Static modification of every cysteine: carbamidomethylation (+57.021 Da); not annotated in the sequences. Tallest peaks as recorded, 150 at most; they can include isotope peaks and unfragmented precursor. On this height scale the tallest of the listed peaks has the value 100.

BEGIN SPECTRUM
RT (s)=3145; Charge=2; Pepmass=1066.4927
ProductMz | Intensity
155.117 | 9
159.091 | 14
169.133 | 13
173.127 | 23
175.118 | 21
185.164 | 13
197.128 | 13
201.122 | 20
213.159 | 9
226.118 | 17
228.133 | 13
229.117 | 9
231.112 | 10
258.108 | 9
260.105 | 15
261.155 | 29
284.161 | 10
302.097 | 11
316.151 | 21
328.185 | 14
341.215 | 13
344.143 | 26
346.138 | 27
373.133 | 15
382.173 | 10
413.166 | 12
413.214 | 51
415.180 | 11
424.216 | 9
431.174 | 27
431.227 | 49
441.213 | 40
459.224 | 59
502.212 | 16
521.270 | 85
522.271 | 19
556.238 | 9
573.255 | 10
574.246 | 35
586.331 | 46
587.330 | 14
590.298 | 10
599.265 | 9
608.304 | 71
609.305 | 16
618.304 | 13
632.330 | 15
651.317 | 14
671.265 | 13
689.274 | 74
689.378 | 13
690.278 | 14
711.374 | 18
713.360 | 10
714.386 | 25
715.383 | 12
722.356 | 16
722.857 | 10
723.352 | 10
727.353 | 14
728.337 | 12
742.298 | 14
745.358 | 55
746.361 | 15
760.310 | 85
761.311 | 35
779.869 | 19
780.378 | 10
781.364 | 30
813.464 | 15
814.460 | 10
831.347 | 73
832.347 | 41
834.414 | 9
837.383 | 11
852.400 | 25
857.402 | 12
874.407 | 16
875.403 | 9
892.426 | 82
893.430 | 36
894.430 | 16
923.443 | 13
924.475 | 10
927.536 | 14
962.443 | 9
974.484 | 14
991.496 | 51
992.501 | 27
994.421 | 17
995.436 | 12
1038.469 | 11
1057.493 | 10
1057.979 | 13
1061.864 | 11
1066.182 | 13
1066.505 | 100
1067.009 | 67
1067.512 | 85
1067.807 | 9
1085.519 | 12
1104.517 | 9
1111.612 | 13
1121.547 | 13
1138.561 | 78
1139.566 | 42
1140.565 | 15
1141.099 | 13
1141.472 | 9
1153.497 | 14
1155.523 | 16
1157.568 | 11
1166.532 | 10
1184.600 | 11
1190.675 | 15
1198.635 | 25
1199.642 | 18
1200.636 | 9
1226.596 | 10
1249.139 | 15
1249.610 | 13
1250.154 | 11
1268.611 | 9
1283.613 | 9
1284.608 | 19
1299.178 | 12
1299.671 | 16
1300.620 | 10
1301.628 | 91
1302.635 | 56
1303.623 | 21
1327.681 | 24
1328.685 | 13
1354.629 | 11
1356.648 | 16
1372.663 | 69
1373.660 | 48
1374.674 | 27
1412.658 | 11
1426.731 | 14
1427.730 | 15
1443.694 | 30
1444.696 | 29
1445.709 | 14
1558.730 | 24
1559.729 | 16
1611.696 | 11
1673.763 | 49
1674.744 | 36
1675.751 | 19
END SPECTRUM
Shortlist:
#1 (-17.03)-QFSIDDAAYFVFHSPYNK (confidence 99%)
Chemical formula: C102H134N22O29
Theoretical neutral mass: 2130.9687 Da
Precursor mass error: +1.0 ppm
Bonds covered: 14 of 17
Measured neutral mass: 2130.971 Da
Order taken from the database: Q1-S3, N17-K18
Peaks accounted for:
SI-CO internal	173.13
SI internal	201.12
ID internal	229.12
a(2)	231.11
DAA internal	258.11
y(2)	261.16
DDA internal	302.10
SID internal	316.15
IDD internal	344.14
b(3)	346.14
DDAA internal	373.13
AYF internal	382.17
IDDA internal	415.18
y(3)	424.22
SIDD internal	431.17
a(4)	431.23
b(4)-H2O	441.21
b(4)	459.22
y(4)	521.27
y(4) 13C	522.27
b(5)-H2O	556.24
b(5)	574.25
y(5)-H2O	590.30
y(5)	608.30
y(5) 13C	609.31
y(10)++	651.32
b(6)-H2O	671.27
b(6)	689.27
b(6) 13C	690.28
y(12)++	722.36
y(12)++ 13C	722.86
y(6)-H2O	727.35
y(6)-NH3	728.34
b(7)-H2O	742.30
y(6)	745.36
y(6) 13C	746.36
b(7)	760.31
b(7) 13C	761.31
y(13)++	779.87
y(13)++ 13C	780.38
b(8)	831.35
b(8) 13C	832.35
y(14)++	837.38
y(7)-H2O	874.41
y(7)-H2O 13C	875.40
y(7)	892.43
y(7) 13C	893.43
y(7) 13C2	894.43
y(8)-NH3	974.48
y(8)	991.50
y(8) 13C	992.50
b(9)	994.42
precursor-H2O++	1057.49
precursor-NH3++	1057.98
y(9)-NH3	1121.55
y(9)	1138.56
y(9) 13C	1139.57
y(9) 13C2	1140.57
b(10)	1141.47
y(10)-H2O	1283.61
y(10)-NH3	1284.61
y(10)	1301.63
y(10) 13C	1302.64
y(11)	1372.66
y(11) 13C	1373.66
y(11) 13C2	1374.67
y(12)	1443.69
y(12) 13C	1444.70
y(12) 13C2	1445.71
y(13)	1558.73
y(13) 13C	1559.73
b(14)	1611.70
y(14)	1673.76

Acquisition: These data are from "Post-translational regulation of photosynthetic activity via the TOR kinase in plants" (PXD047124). Species sampled: Nicotiana benthamiana. The peptides come from proteins digested with trypsin. MS/MS on Q Exactive, fragmentation by HCD.